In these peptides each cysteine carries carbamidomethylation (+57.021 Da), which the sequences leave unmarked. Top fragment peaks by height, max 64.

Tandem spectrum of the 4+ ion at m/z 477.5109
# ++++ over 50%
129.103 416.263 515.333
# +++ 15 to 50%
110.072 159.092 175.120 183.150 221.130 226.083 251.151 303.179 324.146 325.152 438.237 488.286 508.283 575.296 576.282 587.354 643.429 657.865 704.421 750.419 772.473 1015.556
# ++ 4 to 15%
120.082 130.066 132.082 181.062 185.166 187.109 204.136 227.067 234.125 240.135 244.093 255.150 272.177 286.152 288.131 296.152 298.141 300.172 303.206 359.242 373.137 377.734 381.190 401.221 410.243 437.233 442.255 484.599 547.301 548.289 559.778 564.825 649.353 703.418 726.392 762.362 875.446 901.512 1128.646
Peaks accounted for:
175.120	y1 +R
303.179	y2 +Q
416.263	y3 +I
515.333	y4 +V
643.429	y5 +K
772.473	y6 +E
901.512	y7 +E
1015.556	y8 +N
508.283	y8++
1128.646	y9 +L
564.825	y9++
657.865	y10++ +W
726.392	y11++ +H
484.599	y11+++
244.093	b2 +QD
286.152	y2-NH3
377.734	y6-H2O++
442.255	y7-H2O++
649.353	y10-NH3++
226.083	b2-H2O
227.067	b2-NH3
325.152	b3-H2O
438.237	b4-H2O
575.296	b5-H2O
576.282	b5-NH3
762.362	b6-NH3
381.190	b6-H2O++
875.446	b7-NH3
251.151	internal LH
272.177	internal WL-CO
296.152	internal HW-CO
300.172	internal WL
324.146	internal HW
373.137	internal NEE
437.233	internal LHW
110.072	immonium H
159.092	immonium W
Best candidate: QDVLHWLNEEKVIQR [firm]
Mods: none; Molecular formula: C85H135N25O25; Monoisotopic mass: 1906.0061 Da; Precursor error: +4.4 ppm; Cleavages seen: 12 of 14; Protein match: Serine/threonine-protein phosphatase 6 regulatory subunit 2 (PPP6R2, O75170); Protein positions: 180-194; Taxon: Homo sapiens; Measured neutral mass: 1906.014 Da; Residues whose order the peaks leave open: Q1-D2, V3-L4
Another precursor seems to contribute: PLDLDKYVEIAR (3+, m/z 477.93): y3 359.242, y4 488.286, y5 587.354, y6 750.419

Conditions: Derived from Homo sapiens. Protein digestion was performed with trypsin. Ion dissociation was performed by HCD.